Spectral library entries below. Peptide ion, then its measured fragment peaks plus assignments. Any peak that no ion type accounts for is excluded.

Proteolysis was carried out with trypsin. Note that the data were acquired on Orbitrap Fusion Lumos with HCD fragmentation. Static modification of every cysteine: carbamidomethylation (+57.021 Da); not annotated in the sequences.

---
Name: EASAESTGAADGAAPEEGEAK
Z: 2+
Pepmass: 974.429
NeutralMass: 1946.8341
mz_values: [147.113,218.150,288.119,341.146,359.157,404.215,470.189,488.199,533.258,557.221,575.232,658.269,676.279,715.288,733.300,759.353,786.328,804.338,830.390,830.870,857.366,874.385,875.376,901.428,958.449,965.424,990.403,1047.423,1073.475,1100.449,1118.461,1144.513,1171.488,1189.498,1215.551,1272.572,1373.619,1460.652,1544.635,1589.695]
intensity_values: [4,7,4,6,4,10,8,14,6,5,7,8,7,5,5,100,12,17,46,5,8,9,18,7,30,23,18,5,38,11,24,40,16,48,15,37,17,25,4,7]
label: ["y1","y2","b3","b4-H2O","b4","y4","b5-H2O","b5","y5","b6-H2O","b6","b7-H2O","b7","b8-H2O","b8","y7","b9-H2O","b9","y8","y18^2+","b10-H2O","y19^2+","b10","y9","y10","precursor-H2O^2+","b11","b12","y11","b13-H2O","b13","y12","b14-H2O","b14","y13","y14","y15","y16","b17","y17"]
Confidence: 99%